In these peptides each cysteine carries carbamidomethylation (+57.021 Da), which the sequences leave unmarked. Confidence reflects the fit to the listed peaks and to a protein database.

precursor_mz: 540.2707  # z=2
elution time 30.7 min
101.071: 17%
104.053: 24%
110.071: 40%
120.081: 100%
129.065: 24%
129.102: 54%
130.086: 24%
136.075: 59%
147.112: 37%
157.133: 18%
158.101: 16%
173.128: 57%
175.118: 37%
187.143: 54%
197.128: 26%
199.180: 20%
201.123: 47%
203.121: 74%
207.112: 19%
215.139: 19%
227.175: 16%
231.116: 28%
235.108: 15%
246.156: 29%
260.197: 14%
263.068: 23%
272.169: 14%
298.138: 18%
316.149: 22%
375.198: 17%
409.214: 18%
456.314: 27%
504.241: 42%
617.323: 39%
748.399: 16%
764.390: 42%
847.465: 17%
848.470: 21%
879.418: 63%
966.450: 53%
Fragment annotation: y1 +R = 175.12, y2 +A = 246.16, y3 +E = 375.20, y4 +E = 504.24, y5 +L = 617.32, y6 +F = 764.39, y7 +D = 879.42, y8 +S = 966.45, b2 +LS = 201.12, b3 +D = 316.15, b3-H2O = 298.14, a2 = 173.13, immonium F = 120.08
Rank 1: LSDFLEEAR 0.99
Chemical formula: C47H74N12O17 | Calculated mass: 1078.5295 Da | Explained intensity: 44% | Neutral mass: 1078.527 Da | Stretches of unproven order: none

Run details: Source organism: Arabidopsis thaliana. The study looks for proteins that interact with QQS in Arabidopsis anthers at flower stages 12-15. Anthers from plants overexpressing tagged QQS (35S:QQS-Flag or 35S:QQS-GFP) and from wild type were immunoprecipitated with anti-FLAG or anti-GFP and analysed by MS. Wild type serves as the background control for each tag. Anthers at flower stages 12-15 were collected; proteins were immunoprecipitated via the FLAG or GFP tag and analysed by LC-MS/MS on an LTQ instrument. Sample details: material: anthers; time: flower stage 12-15; genotype: wild type; extract: anti-FLAG immunoprecipitation. Proteins were cut into peptides with trypsin. Instrument: LTQ (fragmentation by HCD).